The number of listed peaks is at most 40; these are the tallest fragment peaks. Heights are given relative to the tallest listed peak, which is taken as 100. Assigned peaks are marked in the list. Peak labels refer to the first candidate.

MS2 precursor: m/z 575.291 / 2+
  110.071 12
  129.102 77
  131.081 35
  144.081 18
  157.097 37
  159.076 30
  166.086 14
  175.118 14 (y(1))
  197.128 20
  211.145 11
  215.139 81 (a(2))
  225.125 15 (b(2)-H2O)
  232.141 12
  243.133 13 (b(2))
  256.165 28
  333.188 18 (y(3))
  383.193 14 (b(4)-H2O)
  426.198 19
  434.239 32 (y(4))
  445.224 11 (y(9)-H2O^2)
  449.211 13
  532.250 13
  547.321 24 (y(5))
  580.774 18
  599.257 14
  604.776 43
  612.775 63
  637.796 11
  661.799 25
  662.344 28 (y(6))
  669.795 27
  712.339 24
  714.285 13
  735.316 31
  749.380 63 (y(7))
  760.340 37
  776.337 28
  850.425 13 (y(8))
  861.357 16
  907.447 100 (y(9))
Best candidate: EIGTSDITGTR
Match confidence: 99%
Share of listed intensity explained: 38%
Residues whose order the peaks leave open: E1-I2, G9-T10

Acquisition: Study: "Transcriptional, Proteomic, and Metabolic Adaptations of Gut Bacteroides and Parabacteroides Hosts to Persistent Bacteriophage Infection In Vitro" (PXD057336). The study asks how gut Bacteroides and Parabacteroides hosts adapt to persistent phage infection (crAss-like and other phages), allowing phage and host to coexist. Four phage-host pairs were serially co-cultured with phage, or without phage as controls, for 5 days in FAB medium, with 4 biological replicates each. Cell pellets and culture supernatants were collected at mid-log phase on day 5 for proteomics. Digest: trypsin. Acquisition details: instrument Orbitrap Exploris 480, fragmentation HCD.